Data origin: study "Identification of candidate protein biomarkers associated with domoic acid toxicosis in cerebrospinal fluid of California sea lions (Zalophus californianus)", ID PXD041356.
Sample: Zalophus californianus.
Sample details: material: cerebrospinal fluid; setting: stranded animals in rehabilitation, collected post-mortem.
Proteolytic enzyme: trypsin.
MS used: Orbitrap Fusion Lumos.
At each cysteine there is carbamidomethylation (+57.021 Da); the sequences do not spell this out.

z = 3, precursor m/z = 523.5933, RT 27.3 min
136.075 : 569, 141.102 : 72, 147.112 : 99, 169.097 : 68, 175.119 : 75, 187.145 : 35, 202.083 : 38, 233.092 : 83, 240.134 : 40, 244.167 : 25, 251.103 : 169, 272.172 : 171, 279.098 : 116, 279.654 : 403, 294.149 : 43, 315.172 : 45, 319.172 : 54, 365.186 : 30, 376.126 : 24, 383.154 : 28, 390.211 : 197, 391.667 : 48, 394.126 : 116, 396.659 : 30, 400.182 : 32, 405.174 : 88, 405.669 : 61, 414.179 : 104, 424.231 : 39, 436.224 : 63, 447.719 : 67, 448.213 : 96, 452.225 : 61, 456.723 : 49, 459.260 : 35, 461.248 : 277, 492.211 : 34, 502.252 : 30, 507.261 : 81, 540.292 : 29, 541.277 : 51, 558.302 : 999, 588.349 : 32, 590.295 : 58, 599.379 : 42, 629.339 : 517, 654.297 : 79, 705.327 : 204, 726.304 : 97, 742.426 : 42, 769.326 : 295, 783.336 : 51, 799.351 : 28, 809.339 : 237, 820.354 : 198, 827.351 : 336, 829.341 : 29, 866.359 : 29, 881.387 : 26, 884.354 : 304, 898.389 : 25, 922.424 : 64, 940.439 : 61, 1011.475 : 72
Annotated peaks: 175.12 is y1, 319.17 is y3, 390.21 is y4, 461.25 is y5, 558.30 is y6, 279.65 is y6++, 629.34 is y7, 742.43 is y8, 202.08 is b2, 315.17 is b3, 452.23 is b4, 726.30 is b6, 827.35 is b7, 414.18 is b7++, 940.44 is b8, 1011.48 is b9, 540.29 is y6-H2O, 541.28 is y6-NH3, 809.34 is b7-H2O, 405.17 is b7-H2O++, 405.67 is b7-NH3++, 922.42 is b8-H2O, 424.23 is a4, 799.35 is a7, 141.10 is AP-CO internal, 169.10 is AP internal, 240.13 is APA internal
Proposed peptide: SNIHCNTIAPAAGSR
Confidence: 99%
Modified residues: only the fixed ones | Chemical formula: C63H105N23O22S | Mass error: +3.5 ppm | Bond coverage: 11 of 14 | Residues whose order the peaks leave open: S1-N2, C5-N6, G13-S14